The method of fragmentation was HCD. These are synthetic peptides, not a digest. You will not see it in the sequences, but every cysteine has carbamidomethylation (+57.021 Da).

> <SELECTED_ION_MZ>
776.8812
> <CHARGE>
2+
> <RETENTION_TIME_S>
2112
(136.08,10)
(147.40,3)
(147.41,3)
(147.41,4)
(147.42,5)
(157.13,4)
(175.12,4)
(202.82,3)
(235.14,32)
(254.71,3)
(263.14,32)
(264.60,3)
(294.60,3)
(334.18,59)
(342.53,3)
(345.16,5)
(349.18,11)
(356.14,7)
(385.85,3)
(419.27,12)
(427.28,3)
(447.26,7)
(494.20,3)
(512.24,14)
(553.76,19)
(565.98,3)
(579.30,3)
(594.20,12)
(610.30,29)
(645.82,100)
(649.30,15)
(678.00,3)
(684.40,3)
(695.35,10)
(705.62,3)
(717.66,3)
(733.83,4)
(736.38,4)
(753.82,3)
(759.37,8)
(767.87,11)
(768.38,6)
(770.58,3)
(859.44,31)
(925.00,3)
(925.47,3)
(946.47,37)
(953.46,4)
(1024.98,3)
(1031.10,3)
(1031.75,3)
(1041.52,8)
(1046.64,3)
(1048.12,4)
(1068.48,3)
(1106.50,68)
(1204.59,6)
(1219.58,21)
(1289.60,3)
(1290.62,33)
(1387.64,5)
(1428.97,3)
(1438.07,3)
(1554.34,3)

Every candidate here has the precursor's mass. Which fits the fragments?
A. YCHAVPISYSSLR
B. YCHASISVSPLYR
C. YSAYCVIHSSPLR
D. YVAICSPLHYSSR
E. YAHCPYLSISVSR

D

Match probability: 99%
Fragment assignments: y1 (175.12), y3 (349.18), y4 (512.24), y5 (649.30), y7 (859.44), y8 (946.47), y9 (1106.50), y9++ (553.76), y10 (1219.58), y10++ (610.30), y11 (1290.62), y11++ (645.82), y12++ (695.35), b2 (263.14), b3 (334.18), b4 (447.26), b9 (1041.52), b10 (1204.59), a2 (235.14), a4 (419.27), internal-AIC (345.16), Imm-Y (136.08)